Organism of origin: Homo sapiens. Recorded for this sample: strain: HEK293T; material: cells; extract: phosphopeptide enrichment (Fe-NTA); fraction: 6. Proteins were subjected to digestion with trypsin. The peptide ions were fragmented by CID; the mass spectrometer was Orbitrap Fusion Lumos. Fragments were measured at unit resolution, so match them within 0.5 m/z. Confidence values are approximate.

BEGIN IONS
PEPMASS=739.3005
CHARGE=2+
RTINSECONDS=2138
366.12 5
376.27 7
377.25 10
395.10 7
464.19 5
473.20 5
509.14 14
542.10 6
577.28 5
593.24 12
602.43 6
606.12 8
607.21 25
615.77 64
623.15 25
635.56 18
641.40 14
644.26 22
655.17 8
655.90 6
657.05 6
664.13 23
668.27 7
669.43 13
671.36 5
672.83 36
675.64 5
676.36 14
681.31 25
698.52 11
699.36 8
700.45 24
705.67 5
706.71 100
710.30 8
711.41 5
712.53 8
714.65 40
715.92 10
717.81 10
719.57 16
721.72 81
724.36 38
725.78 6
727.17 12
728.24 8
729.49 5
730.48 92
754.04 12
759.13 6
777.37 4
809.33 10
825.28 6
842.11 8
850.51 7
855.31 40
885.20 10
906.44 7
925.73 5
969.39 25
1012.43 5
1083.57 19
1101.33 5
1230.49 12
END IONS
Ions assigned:
m/z 395.10: y4
m/z 509.14: y5 +N
m/z 623.15: y6 +N
m/z 885.20: y8 +MM
m/z 1101.33: y10 +SE
m/z 377.25: b1 +(tmt)-F
m/z 464.19: b2 +S
m/z 593.24: b3 +E
m/z 724.36: b4 +M
m/z 855.31: b5 +M
m/z 969.39: b6 +N
m/z 1083.57: b7 +N
m/z 1230.49: b8 +M(ox)
m/z 606.12: y6-NH3
m/z 730.48: parent-H2O²⁺
Ranked matches: {"(tmt)-FSEMMNNM(ox)GGD": "confident"}
Formula: C56[13C]4H93N14[15N]O22S3 | Precursor error: -1.5 ppm | Intensity explained: 30% | Source protein: Prostaglandin E synthase 3 (PTGES3, Q15185) | Organism: Homo sapiens | Termini: one end was not made by the enzyme